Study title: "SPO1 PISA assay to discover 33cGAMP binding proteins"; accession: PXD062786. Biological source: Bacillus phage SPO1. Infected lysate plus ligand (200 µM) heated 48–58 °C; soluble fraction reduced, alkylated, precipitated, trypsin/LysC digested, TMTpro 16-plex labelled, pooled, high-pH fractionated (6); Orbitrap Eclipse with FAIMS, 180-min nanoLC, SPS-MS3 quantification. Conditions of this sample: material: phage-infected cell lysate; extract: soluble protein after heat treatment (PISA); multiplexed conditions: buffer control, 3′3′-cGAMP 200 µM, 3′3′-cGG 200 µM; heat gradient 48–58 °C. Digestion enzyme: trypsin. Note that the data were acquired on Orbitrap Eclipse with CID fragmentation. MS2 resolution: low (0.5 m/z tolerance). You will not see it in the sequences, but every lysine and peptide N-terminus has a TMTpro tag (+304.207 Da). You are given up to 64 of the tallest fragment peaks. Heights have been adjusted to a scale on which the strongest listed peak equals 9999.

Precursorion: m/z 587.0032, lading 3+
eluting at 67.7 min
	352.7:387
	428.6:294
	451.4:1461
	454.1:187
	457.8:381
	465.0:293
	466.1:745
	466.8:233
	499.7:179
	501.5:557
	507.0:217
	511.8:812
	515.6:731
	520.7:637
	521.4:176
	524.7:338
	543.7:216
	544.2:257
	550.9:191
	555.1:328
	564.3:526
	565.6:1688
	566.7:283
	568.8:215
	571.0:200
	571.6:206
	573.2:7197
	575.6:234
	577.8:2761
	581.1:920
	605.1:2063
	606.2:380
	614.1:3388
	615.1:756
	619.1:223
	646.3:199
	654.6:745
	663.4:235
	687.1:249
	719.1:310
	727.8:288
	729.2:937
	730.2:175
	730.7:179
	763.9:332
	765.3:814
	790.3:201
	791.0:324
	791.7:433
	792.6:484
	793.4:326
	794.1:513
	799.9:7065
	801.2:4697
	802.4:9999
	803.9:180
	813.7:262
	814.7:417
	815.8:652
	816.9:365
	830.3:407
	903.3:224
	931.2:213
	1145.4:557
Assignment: RNELNVDYK [near certain]
Elemental formula: C65[13C]14H129N17[15N]4O23
Calculated monoisotopic mass: 1757.9921 Da
Precursor mass error: -2.5 ppm
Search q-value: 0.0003
Precursor neutral mass: 1757.988 Da
Residues the ladder does not order: R1-N5
Ions assigned: 573.2 (b7^2+), 614.1 (y2), 451.4 (y1), 729.2 (y3), 581.1 (prec-H2O^3+), 615.1 (y2 M+1), 466.1 (b5^2+), 515.6 (b6^2+), 1145.4 (b7), 931.2 (b5), 730.2 (y3 M+1)